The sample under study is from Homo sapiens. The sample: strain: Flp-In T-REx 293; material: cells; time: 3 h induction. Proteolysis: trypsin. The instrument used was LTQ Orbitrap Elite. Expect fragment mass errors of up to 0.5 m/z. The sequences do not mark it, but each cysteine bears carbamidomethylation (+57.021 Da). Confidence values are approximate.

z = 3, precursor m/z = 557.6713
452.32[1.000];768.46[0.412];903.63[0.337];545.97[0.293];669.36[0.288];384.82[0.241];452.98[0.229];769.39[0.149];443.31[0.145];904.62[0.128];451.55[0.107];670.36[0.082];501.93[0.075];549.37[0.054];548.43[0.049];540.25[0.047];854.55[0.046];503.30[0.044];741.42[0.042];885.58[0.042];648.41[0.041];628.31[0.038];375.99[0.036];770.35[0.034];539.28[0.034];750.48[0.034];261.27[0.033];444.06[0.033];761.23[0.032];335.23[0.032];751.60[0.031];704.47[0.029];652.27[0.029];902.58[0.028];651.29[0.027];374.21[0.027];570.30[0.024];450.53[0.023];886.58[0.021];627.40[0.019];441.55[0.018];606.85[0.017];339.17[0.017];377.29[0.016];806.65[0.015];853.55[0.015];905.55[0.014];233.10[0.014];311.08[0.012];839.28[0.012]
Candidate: QAQIEVVPSASALIIK[Label:2H(4)] (0.90)
Modifications: a SILAC label on K16 | Elemental formula: C75H127[2H]4N19O23 | Theoretical neutral mass: 1669.9916 Da | Intensity explained: 67% | From protein: Large ribosomal subunit protein uL11 (RPL12, P30050) | Location: 68-83 | Precursor neutral mass: 1669.992 Da | Stretches of unproven order: Q1-E5, P8-A10, S11-I14, I15-K16
Peak labels:
mz,ion
648.41,y6
903.63,y9
452.32,y9 2+
501.93,y10 2+
570.30,b5
669.36,b6
768.46,b7
384.82,b7 2+
704.47,b14 2+
443.31,y9-H2O 2+
651.29,b6-H2O
652.27,b6-NH3
750.48,b7-H2O
670.36,b6 isotope
769.39,b7 isotope
904.62,y9 isotope